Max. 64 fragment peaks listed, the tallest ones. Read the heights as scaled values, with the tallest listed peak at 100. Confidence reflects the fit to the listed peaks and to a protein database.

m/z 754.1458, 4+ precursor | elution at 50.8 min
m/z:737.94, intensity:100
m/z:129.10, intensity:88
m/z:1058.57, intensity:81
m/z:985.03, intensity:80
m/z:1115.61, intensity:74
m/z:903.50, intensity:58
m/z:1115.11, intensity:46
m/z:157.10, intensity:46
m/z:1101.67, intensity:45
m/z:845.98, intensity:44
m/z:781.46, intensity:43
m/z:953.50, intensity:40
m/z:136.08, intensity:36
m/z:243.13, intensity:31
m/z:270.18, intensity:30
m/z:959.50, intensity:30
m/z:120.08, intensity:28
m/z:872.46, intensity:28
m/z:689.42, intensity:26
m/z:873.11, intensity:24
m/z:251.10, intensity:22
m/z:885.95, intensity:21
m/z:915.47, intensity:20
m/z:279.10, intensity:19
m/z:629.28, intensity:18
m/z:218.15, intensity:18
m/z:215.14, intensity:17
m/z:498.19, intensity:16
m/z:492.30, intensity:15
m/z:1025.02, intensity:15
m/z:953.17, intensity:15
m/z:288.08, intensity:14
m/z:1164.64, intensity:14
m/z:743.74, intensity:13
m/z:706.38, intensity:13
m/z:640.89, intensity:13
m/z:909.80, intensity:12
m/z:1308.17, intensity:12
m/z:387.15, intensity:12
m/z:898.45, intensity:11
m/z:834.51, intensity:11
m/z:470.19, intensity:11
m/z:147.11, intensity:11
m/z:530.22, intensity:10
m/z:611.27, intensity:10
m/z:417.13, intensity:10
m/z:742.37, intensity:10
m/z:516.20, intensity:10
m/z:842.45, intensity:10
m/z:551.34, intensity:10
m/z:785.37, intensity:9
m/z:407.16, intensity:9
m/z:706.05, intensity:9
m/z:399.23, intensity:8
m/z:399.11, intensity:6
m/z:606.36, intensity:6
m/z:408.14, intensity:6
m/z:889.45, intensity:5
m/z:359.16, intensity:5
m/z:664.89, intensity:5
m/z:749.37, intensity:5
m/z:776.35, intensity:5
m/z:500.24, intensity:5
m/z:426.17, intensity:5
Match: GVLEGDDVLFYDESPPPRPKLSALAEAK
Match probability: 0.99
Not ruled out: none
Modified residues: none | Molecular formula: C136H213N33O44 | Theoretical neutral mass: 3012.5444 Da | Error: +3.2 ppm | Explained intensity: 78% | Protein's organism: Homo sapiens | Observed mass: 3012.554 Da | Order taken from the database: G1-V2, G5-D7, P17-E26
Assigned peaks:
m/z:737.94, intensity:100, assignment:y14++
m/z:129.10, intensity:88, assignment:a2
m/z:1058.57, intensity:81, assignment:y19++
m/z:985.03, intensity:80, assignment:y18++
m/z:1115.61, intensity:74, assignment:y20++ isotope
m/z:903.50, intensity:58, assignment:y17++
m/z:1115.11, intensity:46, assignment:y20++
m/z:157.10, intensity:46, assignment:b2
m/z:1101.67, intensity:45, assignment:unknown
m/z:845.98, intensity:44, assignment:y16++
m/z:781.46, intensity:43, assignment:y15++
m/z:953.50, intensity:40, assignment:y26+++ isotope
m/z:136.08, intensity:36, assignment:imm. Y
m/z:243.13, intensity:31, assignment:internal LE
m/z:270.18, intensity:30, assignment:b3
m/z:959.50, intensity:30, assignment:unknown
m/z:120.08, intensity:28, assignment:imm. F
m/z:872.46, intensity:28, assignment:y24+++
m/z:689.42, intensity:26, assignment:y13++
m/z:873.11, intensity:24, assignment:unknown
m/z:251.10, intensity:22, assignment:internal YD-CO
m/z:885.95, intensity:21, assignment:unknown
m/z:915.47, intensity:20, assignment:y25+++
m/z:279.10, intensity:19, assignment:internal YD
m/z:629.28, intensity:18, assignment:unknown
m/z:218.15, intensity:18, assignment:y2
m/z:215.14, intensity:17, assignment:internal LE-CO
m/z:498.19, intensity:16, assignment:unknown
m/z:492.30, intensity:15, assignment:y14+++
m/z:1025.02, intensity:15, assignment:unknown
m/z:953.17, intensity:15, assignment:y26+++
m/z:288.08, intensity:14, assignment:internal GDD
m/z:1164.64, intensity:14, assignment:y21++
m/z:743.74, intensity:13, assignment:y20+++
m/z:706.38, intensity:13, assignment:unknown
m/z:640.89, intensity:13, assignment:y12++
m/z:909.80, intensity:12, assignment:unknown
m/z:1308.17, intensity:12, assignment:y24++
m/z:387.15, intensity:12, assignment:internal GDDV
m/z:898.45, intensity:11, assignment:b9
m/z:834.51, intensity:11, assignment:unknown
m/z:470.19, intensity:11, assignment:unknown
m/z:147.11, intensity:11, assignment:y1
m/z:530.22, intensity:10, assignment:unknown
m/z:611.27, intensity:10, assignment:unknown
m/z:417.13, intensity:10, assignment:internal EGDD
m/z:742.37, intensity:10, assignment:unknown
m/z:516.20, intensity:10, assignment:unknown
m/z:842.45, intensity:10, assignment:unknown
m/z:551.34, intensity:10, assignment:unknown
m/z:785.37, intensity:9, assignment:b8
m/z:407.16, intensity:9, assignment:unknown
m/z:706.05, intensity:9, assignment:y19+++
m/z:399.23, intensity:8, assignment:b4
m/z:399.11, intensity:6, assignment:unknown
m/z:606.36, intensity:6, assignment:unknown
m/z:408.14, intensity:6, assignment:internal YDE
m/z:889.45, intensity:5, assignment:unknown
m/z:359.16, intensity:5, assignment:unknown
m/z:664.89, intensity:5, assignment:unknown
m/z:749.37, intensity:5, assignment:unknown
m/z:776.35, intensity:5, assignment:unknown
m/z:500.24, intensity:5, assignment:unknown
m/z:426.17, intensity:5, assignment:internal FYD

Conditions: Sampled organism(s): Homo sapiens. Digest: trypsin. Frag. method: HCD.